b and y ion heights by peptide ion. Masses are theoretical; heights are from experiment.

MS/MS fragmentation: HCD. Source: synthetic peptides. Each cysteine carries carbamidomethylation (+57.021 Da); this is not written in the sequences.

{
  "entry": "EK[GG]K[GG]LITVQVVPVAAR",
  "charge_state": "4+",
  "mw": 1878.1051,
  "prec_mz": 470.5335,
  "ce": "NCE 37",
  "masses": [175.12,246.16,257.16,317.19,356.23,372.19,416.26,471.27,513.31,520.81,612.38,614.33,711.45,727.41,839.51,840.49,941.54,1040.61],
  "heights": [14,2,11,15,3,2,12,2,100,1,4,2,3,3,2,5,3,2],
  "ion": ["y1","y2","y5(2+)","y3","y7(2+)","b2","y4","b6(2+)","y5","b7(2+)","y6","b3","y7","b4","y8","b5","b6","b7"]
}

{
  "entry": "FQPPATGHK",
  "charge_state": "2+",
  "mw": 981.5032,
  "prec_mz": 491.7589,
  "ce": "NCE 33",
  "masses": [147.11,276.13,284.17,305.67,341.19,354.20,442.24,513.28,610.33,707.38,835.44],
  "heights": [9,20,3,6,4,22,6,6,30,100,3],
  "ion": ["y1","b2","y2","y6(2+)","y3","y7(2+)","y4","y5","y6","y7","y8"]
}

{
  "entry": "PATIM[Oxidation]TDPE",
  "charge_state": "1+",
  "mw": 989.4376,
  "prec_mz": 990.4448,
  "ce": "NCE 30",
  "masses": [245.11,270.14,383.23,530.26,631.31,746.34],
  "heights": [32,40,26,20,11,100],
  "ion": ["y2","b3","b4","b5","b6","b7"]
}

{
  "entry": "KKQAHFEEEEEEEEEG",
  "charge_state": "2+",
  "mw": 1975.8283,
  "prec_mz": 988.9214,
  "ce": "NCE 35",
  "masses": [205.08,257.20,334.12,385.26,456.29,499.76,564.28,593.35,628.80,693.32,740.42,757.84,822.36,869.46,886.88,951.41,998.51,1127.55,1256.59,1385.63,1514.68],
  "heights": [11,12,10,7,7,5,24,45,49,82,32,96,100,23,78,45,27,17,25,20,9],
  "ion": ["y2","b2","y3","b3","b4","b8(2+)","b9(2+)","b5","b10(2+)","b11(2+)","b6","b12(2+)","b13(2+)","b7","b14(2+)","b15(2+)","b8","b9","b10","b11","b12"]
}

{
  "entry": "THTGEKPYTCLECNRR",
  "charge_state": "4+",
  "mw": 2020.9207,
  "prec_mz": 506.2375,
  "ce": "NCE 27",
  "masses": [175.12,239.11,303.15,340.16,376.19,397.18,424.21,456.88,499.57,504.23,526.23,554.75,561.60,588.26,595.28,616.61,636.28,640.96,654.32,684.81,748.86,841.89],
  "heights": [2,33,3,5,1,1,2,27,4,4,7,15,11,2,100,1,13,2,5,48,2,2],
  "ion": ["y1","b2","y4(2+)","b3","b7(2+)","b4","y6(2+)","y10(3+)","y11(3+)","y7(2+)","b5","y8(2+)","y13(3+)","b10(2+)","y14(3+)","b15(3+)","y9(2+)","y15(3+)","b6","y10(2+)","y11(2+)","y13(2+)"]
}

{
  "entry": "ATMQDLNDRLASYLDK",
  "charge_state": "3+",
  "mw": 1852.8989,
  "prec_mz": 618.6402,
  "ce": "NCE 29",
  "masses": [147.11,173.09,262.14,375.22,483.27,538.29,540.79,597.81,625.32,654.35,696.36,711.86,775.89,841.41,891.94,965.54],
  "heights": [5,14,6,3,2,2,2,8,3,18,2,63,90,100,11,1],
  "ion": ["y1","b2","y2","y3","y8(2+)","y4","y9(2+)","y10(2+)","y5","y11(2+)","y6","y12(2+)","y13(2+)","y14(2+)","y15(2+)","y8"]
}

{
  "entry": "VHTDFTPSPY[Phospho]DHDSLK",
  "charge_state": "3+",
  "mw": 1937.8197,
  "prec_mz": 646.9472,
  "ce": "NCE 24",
  "masses": [147.11,237.13,300.16,338.18,347.23,351.17,399.69,443.21,453.21,462.26,527.72,571.23,599.31,600.28,619.76,670.28,701.33,714.34,743.82,801.33,851.85,885.41,957.37,1054.42,1141.46,1238.51],
  "heights": [5,30,1,3,4,1,4,4,4,2,100,4,2,8,67,9,35,2,5,2,43,15,3,36,8,10],
  "ion": ["y1","b2","y5(2+)","b3","y3","b6(2+)","b7(2+)","b8(2+)","b4","y4","y8(2+)","y9(2+)","y5","b5","y10(2+)","y11(2+)","b6","y6","y12(2+)","y13(2+)","y14(2+)","b8","y7","y8","y9","y10"]
}

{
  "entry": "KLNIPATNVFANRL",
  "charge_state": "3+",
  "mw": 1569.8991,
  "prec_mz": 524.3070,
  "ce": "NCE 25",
  "masses": [132.10,283.69,310.68,319.21,356.23,360.21,369.73,402.25,417.24,426.75,469.31,473.28,476.28,551.80,620.35,637.40,719.42,738.45,833.46,852.49,934.51,951.56],
  "heights": [6,2,19,1,1,5,3,13,2,6,26,64,19,7,100,11,11,8,4,40,2,14],
  "ion": ["y1","b5(2+)","y5(2+)","b6(2+)","b3","y6(2+)","b7(2+)","y3","y7(2+)","b8(2+)","b4","y4","b9(2+)","y10(2+)","y5","b6","y6","b7","y7","b8","y8","b9"]
}

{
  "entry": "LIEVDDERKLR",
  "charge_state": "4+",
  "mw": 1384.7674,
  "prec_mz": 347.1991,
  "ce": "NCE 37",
  "masses": [175.12,227.18,286.70,288.20,351.22,356.22,408.74,416.30,466.25,515.79,580.31],
  "heights": [50,10,23,18,100,5,41,21,34,19,17],
  "ion": ["y1","b2","y4(2+)","y2","y5(2+)","b3","y6(2+)","y3","y7(2+)","y8(2+)","y9(2+)"]
}

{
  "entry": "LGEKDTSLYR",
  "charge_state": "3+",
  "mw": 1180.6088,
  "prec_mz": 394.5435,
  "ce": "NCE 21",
  "masses": [171.11,175.12,226.14,269.65,322.67,338.18,366.18,441.74,451.27,506.26,534.77,538.30,639.35,644.33,731.36,754.37,882.47],
  "heights": [4,2,3,1,2,18,2,8,14,8,100,8,3,3,7,6,2],
  "ion": ["b2","y1","y3(2+)","y4(2+)","b6(2+)","y2","b7(2+)","y7(2+)","y3","y8(2+)","y9(2+)","y4","y5","b6","b7","y6","y7"]
}